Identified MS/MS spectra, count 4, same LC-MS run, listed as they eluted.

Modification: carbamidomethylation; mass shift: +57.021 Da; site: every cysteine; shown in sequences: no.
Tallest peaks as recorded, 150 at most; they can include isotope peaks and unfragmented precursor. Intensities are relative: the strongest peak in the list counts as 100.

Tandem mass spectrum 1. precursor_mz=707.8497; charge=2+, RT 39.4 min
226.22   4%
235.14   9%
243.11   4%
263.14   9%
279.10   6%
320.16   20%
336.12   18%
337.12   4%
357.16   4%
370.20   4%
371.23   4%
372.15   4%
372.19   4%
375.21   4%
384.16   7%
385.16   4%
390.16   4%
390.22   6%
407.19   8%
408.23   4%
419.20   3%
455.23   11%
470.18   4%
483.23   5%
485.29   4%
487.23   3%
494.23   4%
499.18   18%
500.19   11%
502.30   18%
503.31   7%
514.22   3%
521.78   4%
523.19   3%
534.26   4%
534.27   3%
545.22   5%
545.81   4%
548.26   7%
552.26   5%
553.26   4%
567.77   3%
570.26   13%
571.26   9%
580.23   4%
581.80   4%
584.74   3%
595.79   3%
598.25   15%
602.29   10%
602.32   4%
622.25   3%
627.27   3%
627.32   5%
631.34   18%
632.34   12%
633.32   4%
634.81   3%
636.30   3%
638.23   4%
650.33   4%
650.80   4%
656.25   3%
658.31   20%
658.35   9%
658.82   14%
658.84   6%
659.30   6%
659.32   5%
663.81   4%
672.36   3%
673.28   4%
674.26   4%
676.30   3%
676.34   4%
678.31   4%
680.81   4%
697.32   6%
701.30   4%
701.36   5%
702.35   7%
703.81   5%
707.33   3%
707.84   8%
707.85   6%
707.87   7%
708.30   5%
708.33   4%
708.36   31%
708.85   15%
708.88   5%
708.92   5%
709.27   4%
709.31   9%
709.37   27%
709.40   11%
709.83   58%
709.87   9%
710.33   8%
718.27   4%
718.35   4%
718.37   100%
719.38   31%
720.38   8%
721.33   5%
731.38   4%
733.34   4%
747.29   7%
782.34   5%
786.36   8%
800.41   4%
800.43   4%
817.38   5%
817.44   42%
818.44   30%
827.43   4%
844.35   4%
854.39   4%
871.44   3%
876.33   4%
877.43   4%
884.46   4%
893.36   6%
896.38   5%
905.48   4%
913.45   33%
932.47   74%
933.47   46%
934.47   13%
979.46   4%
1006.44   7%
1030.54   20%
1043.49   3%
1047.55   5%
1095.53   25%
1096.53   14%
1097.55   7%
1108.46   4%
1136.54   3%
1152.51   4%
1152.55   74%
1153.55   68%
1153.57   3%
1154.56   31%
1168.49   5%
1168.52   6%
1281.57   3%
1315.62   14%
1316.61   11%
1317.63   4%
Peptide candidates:
* VYGYDVSENQLK | 99%
Error: +5.1 ppm | Measured neutral mass: 1413.685 Da
Ion assignments:
235.14	a2
243.11	internal NQ
263.14	b2
279.10	internal YD
320.16	b3
336.12	internal GYD
337.12	internal GYD isotope
371.23	y3-NH3
372.15	internal ENQ
384.16	internal YGY
385.16	internal YGY isotope
455.23	a4
483.23	b4
499.18	internal YGYD
500.19	internal YGYD isotope
502.30	y4
548.26	y9 2+
567.77	y10-H2O 2+
570.26	a5
571.26	a5 isotope
580.23	b5-H2O
598.25	b5
631.34	y5
632.34	y5 isotope
658.31	y11 2+
658.82	y11 2+ isotope
659.32	y11 2+ 2nd isotope
697.32	b6
701.36	y6-NH3
718.37	y6
719.38	y6 isotope
720.38	y6 2nd isotope
800.41	y7-NH3
817.44	y7
818.44	y7 isotope
932.47	y8
933.47	y8 isotope
934.47	y8 2nd isotope
1095.53	y9
1096.53	y9 isotope
1152.55	y10
1153.55	y10 isotope
1154.56	y10 2nd isotope
1315.62	y11
1316.61	y11 isotope
1317.63	y11 2nd isotope

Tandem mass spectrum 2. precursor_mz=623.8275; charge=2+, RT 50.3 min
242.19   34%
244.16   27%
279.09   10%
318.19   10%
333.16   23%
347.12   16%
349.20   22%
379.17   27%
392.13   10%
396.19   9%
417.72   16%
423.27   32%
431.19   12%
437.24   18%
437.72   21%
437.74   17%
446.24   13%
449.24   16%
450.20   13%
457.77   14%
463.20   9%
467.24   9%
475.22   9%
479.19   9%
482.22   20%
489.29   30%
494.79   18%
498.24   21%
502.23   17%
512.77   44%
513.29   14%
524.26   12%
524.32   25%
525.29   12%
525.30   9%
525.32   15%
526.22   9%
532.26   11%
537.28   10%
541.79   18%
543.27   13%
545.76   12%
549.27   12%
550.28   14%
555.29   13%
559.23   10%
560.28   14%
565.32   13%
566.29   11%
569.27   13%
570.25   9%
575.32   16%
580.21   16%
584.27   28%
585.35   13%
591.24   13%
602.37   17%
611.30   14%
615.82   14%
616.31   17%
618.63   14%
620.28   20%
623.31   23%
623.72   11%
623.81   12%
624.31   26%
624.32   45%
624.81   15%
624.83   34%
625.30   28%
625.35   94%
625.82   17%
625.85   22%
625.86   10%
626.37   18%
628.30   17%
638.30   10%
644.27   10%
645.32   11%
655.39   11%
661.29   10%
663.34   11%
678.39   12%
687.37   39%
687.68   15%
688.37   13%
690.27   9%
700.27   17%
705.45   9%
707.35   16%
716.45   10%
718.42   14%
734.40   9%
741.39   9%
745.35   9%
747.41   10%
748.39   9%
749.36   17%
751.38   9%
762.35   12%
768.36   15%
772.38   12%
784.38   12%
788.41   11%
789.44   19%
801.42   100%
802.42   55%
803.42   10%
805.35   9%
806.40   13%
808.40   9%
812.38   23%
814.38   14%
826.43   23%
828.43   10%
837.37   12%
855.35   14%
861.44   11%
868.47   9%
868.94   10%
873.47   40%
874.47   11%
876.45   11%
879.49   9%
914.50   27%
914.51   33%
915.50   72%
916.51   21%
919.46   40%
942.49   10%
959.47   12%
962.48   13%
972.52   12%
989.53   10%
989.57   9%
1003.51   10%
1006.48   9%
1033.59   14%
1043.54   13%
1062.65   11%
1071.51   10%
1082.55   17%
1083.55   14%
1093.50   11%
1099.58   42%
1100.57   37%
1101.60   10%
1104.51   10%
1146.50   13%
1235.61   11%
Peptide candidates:
* FGQLNYTYLK | 99%
Error: +0.9 ppm | Measured neutral mass: 1245.640 Da
Ion assignments:
242.19	y2-H2O
333.16	b3
446.24	b4
449.24	y7-NH3 2+
512.77	y8-H2O 2+
560.28	b5
687.37	y5
784.38	y6-NH3
801.42	y6
802.42	y6 isotope
803.42	y6 2nd isotope
914.50	y7
1099.58	y9

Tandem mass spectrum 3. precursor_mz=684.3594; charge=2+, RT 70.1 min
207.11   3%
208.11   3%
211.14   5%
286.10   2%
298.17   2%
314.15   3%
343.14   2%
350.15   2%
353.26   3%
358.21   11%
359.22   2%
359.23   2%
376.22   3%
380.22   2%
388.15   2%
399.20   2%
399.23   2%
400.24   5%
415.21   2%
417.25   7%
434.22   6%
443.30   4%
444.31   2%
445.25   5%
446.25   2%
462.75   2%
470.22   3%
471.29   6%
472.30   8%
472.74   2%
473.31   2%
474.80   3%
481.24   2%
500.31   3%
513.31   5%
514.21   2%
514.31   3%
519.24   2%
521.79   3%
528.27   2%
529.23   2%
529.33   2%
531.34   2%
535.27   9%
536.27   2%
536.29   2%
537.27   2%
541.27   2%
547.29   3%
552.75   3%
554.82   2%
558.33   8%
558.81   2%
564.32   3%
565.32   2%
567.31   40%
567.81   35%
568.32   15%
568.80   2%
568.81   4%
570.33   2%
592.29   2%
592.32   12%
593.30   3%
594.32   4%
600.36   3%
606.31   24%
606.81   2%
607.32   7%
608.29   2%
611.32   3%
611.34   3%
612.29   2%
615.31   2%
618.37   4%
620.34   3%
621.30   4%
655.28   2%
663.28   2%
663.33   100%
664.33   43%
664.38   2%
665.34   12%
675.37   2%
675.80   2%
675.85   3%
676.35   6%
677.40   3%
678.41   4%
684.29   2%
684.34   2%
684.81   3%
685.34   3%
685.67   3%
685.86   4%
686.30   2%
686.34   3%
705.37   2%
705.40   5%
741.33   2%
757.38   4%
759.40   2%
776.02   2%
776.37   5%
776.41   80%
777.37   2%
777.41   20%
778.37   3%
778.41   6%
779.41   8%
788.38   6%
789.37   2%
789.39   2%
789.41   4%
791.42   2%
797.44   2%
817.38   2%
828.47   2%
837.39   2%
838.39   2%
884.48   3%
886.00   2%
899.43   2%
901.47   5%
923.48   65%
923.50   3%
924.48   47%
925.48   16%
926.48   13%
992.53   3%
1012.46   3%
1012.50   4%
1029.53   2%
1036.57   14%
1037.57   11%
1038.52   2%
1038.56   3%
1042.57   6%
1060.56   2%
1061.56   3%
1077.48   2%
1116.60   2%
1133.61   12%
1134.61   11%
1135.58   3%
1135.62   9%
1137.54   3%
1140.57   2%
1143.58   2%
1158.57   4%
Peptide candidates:
* FSPIFLGATAGMR | 99%
Error: -1.8 ppm | Measured neutral mass: 1366.704 Da
Ion assignments:
207.11	a2
298.17	internal SPI
314.15	b3-H2O
358.21	internal PIF
359.22	internal PIF isotope
417.25	a4
434.22	y4
445.25	b4
446.25	b4 isotope
535.27	y5
536.27	y5 isotope
564.32	a5
567.31	y11 2+
567.81	y11 2+ isotope
568.32	y11 2+ 2nd isotope
568.81	y11 2+ 3rd isotope
592.32	b5
606.31	y6
663.33	y7
664.33	y7 isotope
665.34	y7 2nd isotope
675.85	parent-NH3 2+
705.40	b6
776.41	y8
777.41	y8 isotope
778.41	y8 2nd isotope
923.48	y9
924.48	y9 isotope
925.48	y9 2nd isotope
926.48	y9 3rd isotope
1036.57	y10
1037.57	y10 isotope
1116.60	y11-NH3
1133.61	y11
1134.61	y11 isotope

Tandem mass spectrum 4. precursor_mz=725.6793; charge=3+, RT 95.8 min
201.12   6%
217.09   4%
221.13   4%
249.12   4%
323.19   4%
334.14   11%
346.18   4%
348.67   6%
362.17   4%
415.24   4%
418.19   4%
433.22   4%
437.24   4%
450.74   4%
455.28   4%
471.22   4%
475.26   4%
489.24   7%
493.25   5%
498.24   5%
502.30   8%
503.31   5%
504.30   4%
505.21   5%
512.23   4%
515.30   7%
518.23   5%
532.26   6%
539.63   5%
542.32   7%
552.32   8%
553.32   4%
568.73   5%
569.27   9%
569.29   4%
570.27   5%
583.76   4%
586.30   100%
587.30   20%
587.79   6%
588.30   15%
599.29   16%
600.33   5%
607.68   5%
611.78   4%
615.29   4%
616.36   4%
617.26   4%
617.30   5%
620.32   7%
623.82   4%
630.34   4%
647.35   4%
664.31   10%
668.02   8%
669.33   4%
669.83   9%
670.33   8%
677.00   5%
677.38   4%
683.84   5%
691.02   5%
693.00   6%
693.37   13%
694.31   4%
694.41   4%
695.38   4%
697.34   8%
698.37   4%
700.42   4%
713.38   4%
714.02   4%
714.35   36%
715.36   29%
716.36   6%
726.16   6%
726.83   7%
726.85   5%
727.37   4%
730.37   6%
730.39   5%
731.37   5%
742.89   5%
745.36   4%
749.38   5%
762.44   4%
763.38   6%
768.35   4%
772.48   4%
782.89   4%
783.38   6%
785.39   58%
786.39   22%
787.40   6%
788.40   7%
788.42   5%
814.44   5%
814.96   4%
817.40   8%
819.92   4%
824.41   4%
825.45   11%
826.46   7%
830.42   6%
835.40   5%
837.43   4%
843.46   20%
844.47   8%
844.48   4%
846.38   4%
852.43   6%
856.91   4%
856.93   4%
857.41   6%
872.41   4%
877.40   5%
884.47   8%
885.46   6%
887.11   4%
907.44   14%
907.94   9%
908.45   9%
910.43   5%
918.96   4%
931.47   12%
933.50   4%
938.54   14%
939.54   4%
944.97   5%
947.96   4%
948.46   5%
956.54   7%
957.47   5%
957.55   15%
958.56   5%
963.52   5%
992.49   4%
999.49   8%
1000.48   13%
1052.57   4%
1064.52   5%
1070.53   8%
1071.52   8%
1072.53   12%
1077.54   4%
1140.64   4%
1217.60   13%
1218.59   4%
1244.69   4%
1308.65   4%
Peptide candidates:
* DFVTFLDYGWTHSIGNFR | 90%
Error: -2.8 ppm | Measured neutral mass: 2174.016 Da
Ion assignments:
362.17	b3
493.25	y4
587.79	y10 2+
669.33	y11 2+
693.37	y6
783.38	y13 2+
830.42	y7
856.91	y14 2+
857.41	y14 2+ isotope
907.44	y15 2+
907.94	y15 2+ isotope
908.45	y15 2+ 2nd isotope
931.47	y8
947.96	y16-H2O 2+
948.46	y16-NH3 2+
Looks chimeric with: ILIGMVDTIFADVAQPDQAR, 3+, precursor 725.05. Ions: y5 586.30, y6 714.35, y7 785.39, b8 843.46, b9 956.54, y9 999.49

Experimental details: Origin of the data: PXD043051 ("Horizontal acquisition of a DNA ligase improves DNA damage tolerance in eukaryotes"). The analysed material came from Adineta vaga. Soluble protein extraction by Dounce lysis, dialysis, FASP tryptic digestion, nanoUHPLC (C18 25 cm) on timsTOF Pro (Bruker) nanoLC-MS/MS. Sample details: material: whole animal soluble protein extract. Digested with trypsin. MS used: timsTOF Pro.